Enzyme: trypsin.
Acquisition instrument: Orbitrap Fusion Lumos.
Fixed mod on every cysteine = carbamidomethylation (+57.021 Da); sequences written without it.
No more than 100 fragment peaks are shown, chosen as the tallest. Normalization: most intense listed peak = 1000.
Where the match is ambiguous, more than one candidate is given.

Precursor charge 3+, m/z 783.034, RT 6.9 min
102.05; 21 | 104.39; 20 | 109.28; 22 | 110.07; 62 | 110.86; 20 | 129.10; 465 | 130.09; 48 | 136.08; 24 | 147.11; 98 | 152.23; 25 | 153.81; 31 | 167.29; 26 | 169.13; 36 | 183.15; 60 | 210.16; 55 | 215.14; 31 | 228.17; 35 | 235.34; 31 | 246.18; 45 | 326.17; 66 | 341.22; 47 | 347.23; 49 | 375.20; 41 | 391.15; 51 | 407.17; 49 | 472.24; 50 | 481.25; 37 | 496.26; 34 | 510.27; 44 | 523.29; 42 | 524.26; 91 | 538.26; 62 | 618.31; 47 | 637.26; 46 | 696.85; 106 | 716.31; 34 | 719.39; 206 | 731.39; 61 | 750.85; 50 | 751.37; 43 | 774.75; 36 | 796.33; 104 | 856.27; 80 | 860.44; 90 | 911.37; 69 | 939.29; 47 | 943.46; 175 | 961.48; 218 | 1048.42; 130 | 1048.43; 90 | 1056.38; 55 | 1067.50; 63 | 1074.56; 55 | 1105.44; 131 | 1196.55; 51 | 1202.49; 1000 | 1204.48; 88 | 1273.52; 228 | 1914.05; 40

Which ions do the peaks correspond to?
immonium E at 102.05, immonium H at 110.07, y1-H2O+ at 129.10, y1-NH3+ at 130.09, y1+ at 147.11, b2-H2O+ at 210.16, int. TL at 215.14, b2+ at 228.17, y2+ at 246.18, y3+ at 347.23, int. PGHD at 407.17, b9-H2O++ at 472.24, b9++ at 481.25, b6+ at 618.31, y11++ at 637.26, b7+ at 731.39, y6+ at 796.33, b8+ at 860.44, y7+ at 911.37, b9-H2O+ at 943.46, b9+ at 961.48, y8+ at 1048.42, b10+ at 1074.56, y9+ at 1105.44, y10+ at 1202.49, y11+ at 1273.52

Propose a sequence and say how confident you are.
KVSSDTLETIAPGHDCCETVK
How sure: confident, 99%
Runners-up: none

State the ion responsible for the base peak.
The ion y10+ accounts for m/z 1202.49: the last 10 residues (PGHDCCETVK), charge 1+.

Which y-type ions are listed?
y1, y2, y3, y6, y7, y8, y9, y10 and y11.

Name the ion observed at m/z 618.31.
m/z 618.31, ion b6+, the first 6 residues (KVSSDT), charge 1+.

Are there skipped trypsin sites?
Yes; the enzyme missed 1, after K1.